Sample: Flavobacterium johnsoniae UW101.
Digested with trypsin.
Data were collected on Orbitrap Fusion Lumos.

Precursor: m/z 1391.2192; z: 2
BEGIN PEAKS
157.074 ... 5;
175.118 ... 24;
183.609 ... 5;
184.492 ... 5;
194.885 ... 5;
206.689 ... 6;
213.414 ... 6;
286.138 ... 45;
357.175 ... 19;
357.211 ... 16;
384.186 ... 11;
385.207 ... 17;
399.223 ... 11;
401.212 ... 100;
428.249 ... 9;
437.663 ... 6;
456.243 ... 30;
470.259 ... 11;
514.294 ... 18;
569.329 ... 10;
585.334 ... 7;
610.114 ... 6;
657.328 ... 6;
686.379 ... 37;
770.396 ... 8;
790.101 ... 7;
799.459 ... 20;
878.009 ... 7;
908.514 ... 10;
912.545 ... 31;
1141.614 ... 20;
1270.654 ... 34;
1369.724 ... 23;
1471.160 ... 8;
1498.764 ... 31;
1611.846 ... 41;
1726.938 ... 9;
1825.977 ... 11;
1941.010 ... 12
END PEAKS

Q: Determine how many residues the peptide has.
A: Residue count: 26.

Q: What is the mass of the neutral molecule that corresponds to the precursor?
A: 2780.424 Da, the result of (m/z minus 1.00728) times 2.

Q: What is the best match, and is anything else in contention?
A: AVDVAINSADTIIEVENDIITAIPER
Estimated confidence: 0.99

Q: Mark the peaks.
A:
mz,ion
175.12,y1
286.14,b3
357.21,a4
384.19,y3-NH3
385.21,b4
399.22,internal DVAI
401.21,y3
428.25,a5
456.24,b5
514.29,y4
569.33,b6
585.33,y5
686.38,y6
770.40,b8
799.46,y7
912.55,y8
1141.61,y10
1270.65,y11
1369.72,y12
1498.76,y13
1611.85,y14
1825.98,y16
1941.01,y17

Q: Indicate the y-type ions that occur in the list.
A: y1, y3, y4, y5, y6, y7, y8, y10, y11, y12, y13, y14, y16 and y17.